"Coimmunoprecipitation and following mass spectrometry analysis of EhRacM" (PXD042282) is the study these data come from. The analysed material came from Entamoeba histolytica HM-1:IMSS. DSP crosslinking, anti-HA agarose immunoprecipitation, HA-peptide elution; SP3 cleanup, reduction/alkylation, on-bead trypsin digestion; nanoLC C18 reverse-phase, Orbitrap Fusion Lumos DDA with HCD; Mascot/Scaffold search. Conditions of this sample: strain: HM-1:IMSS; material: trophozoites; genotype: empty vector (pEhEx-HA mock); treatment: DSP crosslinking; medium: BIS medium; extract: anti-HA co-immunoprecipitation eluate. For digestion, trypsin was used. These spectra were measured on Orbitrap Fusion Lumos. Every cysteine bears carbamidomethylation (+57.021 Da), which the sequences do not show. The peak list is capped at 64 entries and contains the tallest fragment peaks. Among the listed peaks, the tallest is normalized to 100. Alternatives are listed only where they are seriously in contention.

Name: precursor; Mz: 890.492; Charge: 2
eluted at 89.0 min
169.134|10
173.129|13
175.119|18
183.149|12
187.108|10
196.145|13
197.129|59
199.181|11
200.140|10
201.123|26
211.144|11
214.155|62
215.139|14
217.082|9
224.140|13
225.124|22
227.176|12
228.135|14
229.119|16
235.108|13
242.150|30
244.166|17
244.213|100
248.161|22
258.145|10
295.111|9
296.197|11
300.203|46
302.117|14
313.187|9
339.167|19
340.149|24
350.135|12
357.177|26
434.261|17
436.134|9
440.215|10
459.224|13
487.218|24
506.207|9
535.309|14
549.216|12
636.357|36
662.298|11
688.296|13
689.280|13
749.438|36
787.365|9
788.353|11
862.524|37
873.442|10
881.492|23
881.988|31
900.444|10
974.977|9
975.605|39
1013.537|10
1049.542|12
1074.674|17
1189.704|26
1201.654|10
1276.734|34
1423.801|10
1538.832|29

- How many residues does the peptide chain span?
  It contains 16 residues.

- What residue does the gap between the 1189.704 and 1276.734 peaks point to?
  The residue mass of serine (S) is 87.032, which matches the gap of 87.030.

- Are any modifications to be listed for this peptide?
  The answer is no.

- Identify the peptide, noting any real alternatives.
  QLDFSDVLLLTTSVTK (0.99)

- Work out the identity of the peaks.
  - 248.161: y2
- 434.261: y4
- 535.309: y5
- 636.357: y6
- 749.438: y7
- 862.524: y8
- 975.605: y9
- 1074.674: y10
- 1189.704: y11
- 1276.734: y12
- 1423.801: y13
- 1538.832: y14
- 242.150: b2
- 357.177: b3
- 224.140: b2-H2O
- 225.124: b2-NH3
- 339.167: b3-H2O
- 340.149: b3-NH3
- 487.218: b4-NH3
- 688.296: b6-H2O
- 689.280: b6-NH3
- 787.365: b7-H2O
- 788.353: b7-NH3
- 900.444: b8-H2O
- 1013.537: b9-H2O
- 214.155: a2
- 881.492: parent-H2O++
- 173.129: internal VT-CO
- 187.108: internal SV
- 197.129: internal LT-H2O
- 199.181: internal LL-CO
- 201.123: internal VT
- 215.139: internal LT
- 227.176: internal LL
- 229.119: internal LD
- 235.108: internal FS
- 350.135: internal DFS
- 881.988: parent-H2O++ iso1

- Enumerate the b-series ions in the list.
  b2 and b3.

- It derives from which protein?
  AAA family ATPase, putative (EHI_069210, C4LWK9), residues 237 to 252.

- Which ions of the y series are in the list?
  y2, y4, y5, y6, y7, y8, y9, y10, y11, y12, y13 and y14.